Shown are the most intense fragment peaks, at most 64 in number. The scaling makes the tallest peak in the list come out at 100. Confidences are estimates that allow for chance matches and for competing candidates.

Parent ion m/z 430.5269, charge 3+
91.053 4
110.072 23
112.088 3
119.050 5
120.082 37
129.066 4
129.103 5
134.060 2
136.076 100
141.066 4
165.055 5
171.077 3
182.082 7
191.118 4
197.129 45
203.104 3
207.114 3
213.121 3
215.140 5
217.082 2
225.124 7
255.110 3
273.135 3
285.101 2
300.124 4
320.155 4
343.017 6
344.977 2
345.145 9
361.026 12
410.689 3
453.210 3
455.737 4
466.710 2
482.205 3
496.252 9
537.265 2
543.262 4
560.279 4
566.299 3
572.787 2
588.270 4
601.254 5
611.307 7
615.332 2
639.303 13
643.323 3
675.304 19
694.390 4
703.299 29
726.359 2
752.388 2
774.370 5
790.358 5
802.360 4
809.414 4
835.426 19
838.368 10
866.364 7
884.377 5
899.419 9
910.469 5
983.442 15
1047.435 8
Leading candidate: ELDRFM[+15.9949]HYY, 99%
Modifications: oxidation on M6; Elemental formula: C59H80N14O17S; Calculated mass: 1288.5547 Da; Precursor error: +3.3 ppm; From protein: Ankyrin repeat and IBR domain-containing protein 1 (ANKIB1, Q9P2G1); Location: 594-602; Protein's organism: Homo sapiens; Observed mass: 1288.559 Da; Order not fixed by the main ion series: E1-L2, R4-M6
Assigned peaks:
- y_1, 182.082
- y_2, 345.145
- y_3, 482.205
- y_6^2+, 466.710
- y_7, 1047.435
- y_7-CH4SO, 983.442
- b_2-H2O, 225.124
- b_4-H2O, 496.252
- b_5-H2O, 643.323
- b_6-H2O, 790.358
- a_2, 215.140
- int(M[+15.9949]H), 285.101
- int(RFM[+15.9949]H), 588.270
- immonium H, 110.072
- immonium R-NH3, 112.088
- immonium F, 120.082
- immonium Y, 136.076

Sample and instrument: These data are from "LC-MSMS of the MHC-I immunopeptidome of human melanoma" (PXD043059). The sample derives from Homo sapiens. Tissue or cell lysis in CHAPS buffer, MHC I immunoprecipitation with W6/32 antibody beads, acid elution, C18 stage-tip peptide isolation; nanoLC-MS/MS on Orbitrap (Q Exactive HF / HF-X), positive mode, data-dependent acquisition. Experimental condition: extract: MHC class I immunoprecipitated peptides. Sample preparation did not include digestion with a protease.